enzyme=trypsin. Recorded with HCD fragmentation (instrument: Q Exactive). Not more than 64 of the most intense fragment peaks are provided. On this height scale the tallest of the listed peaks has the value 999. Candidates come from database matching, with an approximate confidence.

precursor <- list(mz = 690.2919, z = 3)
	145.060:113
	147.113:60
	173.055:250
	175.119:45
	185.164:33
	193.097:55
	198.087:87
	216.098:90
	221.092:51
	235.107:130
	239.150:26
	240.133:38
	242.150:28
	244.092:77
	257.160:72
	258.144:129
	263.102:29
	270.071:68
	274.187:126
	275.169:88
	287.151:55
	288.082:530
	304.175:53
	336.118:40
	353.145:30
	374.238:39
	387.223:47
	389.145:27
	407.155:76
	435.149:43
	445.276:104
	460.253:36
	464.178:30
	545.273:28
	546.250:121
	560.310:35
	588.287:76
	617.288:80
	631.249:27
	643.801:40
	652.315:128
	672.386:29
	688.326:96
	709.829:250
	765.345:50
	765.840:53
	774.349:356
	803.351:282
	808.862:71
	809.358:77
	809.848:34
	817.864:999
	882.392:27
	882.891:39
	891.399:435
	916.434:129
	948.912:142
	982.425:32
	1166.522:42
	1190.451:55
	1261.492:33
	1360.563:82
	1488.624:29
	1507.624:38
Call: DGDFSEDQSRDEQDAVQK (confidence 99%)
Calculated mass: 2067.8617 Da | Mass error: -3.8 ppm | Measured neutral mass: 2067.854 Da | Order not fixed by the main ion series: D1-G2, S9-D14
Assignments:
| m/z | ion |
|---|---|
| 145.060 | a2 |
| 147.113 | y1 |
| 173.055 | b2 |
| 198.087 | internal QS-H2O |
| 216.098 | internal QS |
| 235.107 | internal FS |
| 244.092 | internal DQ |
| 257.160 | y2-H2O |
| 258.144 | y2-NH3 |
| 263.102 | internal DF |
| 270.071 | b3-H2O |
| 275.169 | y2 |
| 288.082 | b3 |
| 374.238 | y3 |
| 407.155 | a4 |
| 435.149 | b4 |
| 445.276 | y4 |
| 588.287 | y10++ |
| 643.801 | y11-NH3++ |
| 652.315 | y11++ |
| 709.829 | y12++ |
| 765.345 | y13-H2O++ |
| 765.840 | y13-NH3++ |
| 774.349 | y13++ |
| 808.862 | y14-H2O++ |
| 809.358 | y14-NH3++ |
| 817.864 | y14++ |
| 882.392 | y15-H2O++ |
| 882.891 | y15-NH3++ |
| 891.399 | y15++ |
| 948.912 | y16++ |